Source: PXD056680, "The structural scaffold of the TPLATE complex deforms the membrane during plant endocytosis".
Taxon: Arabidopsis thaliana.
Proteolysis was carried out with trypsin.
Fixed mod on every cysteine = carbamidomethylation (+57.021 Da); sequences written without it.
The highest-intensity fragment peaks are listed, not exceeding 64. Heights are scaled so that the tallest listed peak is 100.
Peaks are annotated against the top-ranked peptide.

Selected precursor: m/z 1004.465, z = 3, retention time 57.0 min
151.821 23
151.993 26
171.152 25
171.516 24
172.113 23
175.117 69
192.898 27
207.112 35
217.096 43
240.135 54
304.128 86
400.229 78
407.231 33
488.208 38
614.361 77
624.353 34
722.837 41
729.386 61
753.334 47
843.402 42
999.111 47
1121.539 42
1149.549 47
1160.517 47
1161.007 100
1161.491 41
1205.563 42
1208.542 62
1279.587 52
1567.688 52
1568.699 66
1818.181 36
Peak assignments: [(304.128, "b3-H2O"), (400.229, "y3"), (614.361, "y5"), (175.117, "y1"), (1568.699, "y14 isotope"), (1208.542, "y10"), (729.386, "y6"), (1279.587, "y11"), (1567.688, "y14"), (753.334, "int PQFDHQ"), (1160.517, "y20 2+"), (217.096, "b2-H2O"), (1121.539, "y9"), (722.837, "b12 2+"), (207.112, "a2")]
ID: FSSLEKPQFDHQNSSASNYDDLTPQR - probable
Modifications: none
Elemental formula: C129H191N37O47
Intensity explained: 56%
Bonds covered: 9 of 25
From protein: Regulator of Vps4 activity in the MVB pathway protein (AN1_LOCUS3453, A0A654EF48)
Location: 508-533
Measured neutral mass: 3010.373 Da
Residues the ladder does not order: F1-K6, P7-Q12, N13-S15, N18-D20, L22-T23, P24-Q25